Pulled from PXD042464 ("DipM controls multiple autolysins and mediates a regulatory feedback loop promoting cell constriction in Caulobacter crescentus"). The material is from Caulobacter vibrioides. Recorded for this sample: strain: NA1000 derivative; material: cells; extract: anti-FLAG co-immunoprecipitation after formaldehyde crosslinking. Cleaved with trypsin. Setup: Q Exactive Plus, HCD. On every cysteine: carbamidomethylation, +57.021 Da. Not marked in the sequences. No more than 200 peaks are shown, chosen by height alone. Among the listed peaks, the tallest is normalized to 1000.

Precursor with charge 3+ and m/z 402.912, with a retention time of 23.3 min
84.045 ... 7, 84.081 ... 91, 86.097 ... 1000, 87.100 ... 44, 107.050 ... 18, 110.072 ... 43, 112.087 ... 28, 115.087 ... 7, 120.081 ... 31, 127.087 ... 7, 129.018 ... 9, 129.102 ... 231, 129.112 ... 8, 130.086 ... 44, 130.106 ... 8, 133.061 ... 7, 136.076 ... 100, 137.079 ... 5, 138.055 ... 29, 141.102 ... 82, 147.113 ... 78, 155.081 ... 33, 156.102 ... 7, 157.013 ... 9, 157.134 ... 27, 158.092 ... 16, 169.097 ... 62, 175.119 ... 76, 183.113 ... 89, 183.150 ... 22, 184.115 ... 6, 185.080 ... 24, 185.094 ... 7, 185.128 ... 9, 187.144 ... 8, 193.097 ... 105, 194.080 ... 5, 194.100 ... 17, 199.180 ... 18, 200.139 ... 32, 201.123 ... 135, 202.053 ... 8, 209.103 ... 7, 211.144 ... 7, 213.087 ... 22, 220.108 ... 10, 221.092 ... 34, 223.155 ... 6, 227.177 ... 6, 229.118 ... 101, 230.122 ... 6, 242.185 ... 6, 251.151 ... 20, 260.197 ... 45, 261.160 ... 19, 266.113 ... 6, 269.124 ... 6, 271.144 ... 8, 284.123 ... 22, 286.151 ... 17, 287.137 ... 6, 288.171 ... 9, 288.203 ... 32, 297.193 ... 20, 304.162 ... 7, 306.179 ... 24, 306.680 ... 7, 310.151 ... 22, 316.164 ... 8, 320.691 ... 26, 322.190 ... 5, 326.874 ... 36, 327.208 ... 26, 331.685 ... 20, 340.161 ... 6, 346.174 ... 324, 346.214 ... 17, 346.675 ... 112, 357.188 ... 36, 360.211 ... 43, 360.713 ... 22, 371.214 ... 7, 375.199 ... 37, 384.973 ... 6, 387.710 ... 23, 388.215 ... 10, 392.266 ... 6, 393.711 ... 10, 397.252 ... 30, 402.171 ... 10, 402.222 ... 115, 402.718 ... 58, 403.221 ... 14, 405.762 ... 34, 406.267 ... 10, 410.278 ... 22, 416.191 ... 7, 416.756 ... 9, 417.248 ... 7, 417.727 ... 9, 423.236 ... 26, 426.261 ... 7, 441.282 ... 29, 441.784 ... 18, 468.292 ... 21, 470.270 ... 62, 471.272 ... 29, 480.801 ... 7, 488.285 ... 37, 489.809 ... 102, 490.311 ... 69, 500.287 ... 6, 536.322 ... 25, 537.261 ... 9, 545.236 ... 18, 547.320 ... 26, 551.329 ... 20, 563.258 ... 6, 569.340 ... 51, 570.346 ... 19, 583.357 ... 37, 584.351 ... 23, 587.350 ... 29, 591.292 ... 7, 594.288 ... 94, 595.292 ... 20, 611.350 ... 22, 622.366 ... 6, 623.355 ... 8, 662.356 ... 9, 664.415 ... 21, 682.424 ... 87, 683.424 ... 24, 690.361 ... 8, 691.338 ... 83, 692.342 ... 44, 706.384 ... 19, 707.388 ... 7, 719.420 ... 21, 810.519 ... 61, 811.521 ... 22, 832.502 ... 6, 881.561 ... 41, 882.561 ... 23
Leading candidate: IDPAKLTAHIK, near certain, 99%
Mods: none; Theoretical neutral mass: 1205.7132 Da; Backbone bonds with an ion: 10 of 10; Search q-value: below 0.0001; Protein: M28-family zinc peptidase (CCNA_03205, A0A0H3CE84); Protein positions: 25-35; Observed mass: 1205.714 Da; Stretches of unproven order: none
Peak annotations:
84.081 imm K-NH3
86.097 imm L/I
87.100 imm L/I 13C
110.072 imm H
129.102 y1-H2O
130.086 y1-NH3
130.106 y1-H2O 13C
141.102 int PA-CO
147.113 y1
169.097 int PA
185.094 int DP-CO
200.139 int AK
201.123 a2
209.103 int AH
213.087 int DP
223.155 int HI-CO
229.118 b2
230.122 b2 13C
242.185 y2-H2O
251.151 int HI
260.197 y2
284.123 int DPA
297.193 int PAK
310.151 int TAH
326.874 y9+++
327.208 y9+++ 13C
397.252 y3
405.762 y7++
406.267 y7++ 13C
410.278 int PAKL
423.236 int LTAH
441.282 y8++
441.784 y8++ 13C
468.292 y4
480.801 y9-H2O++
489.809 y9++
490.311 y9++ 13C
547.320 y10++
551.329 y5-H2O
569.340 y5
570.346 y5 13C
664.415 y6-H2O
682.424 y6
683.424 y6 13C
810.519 y7
811.521 y7 13C
881.561 y8
882.561 y8 13C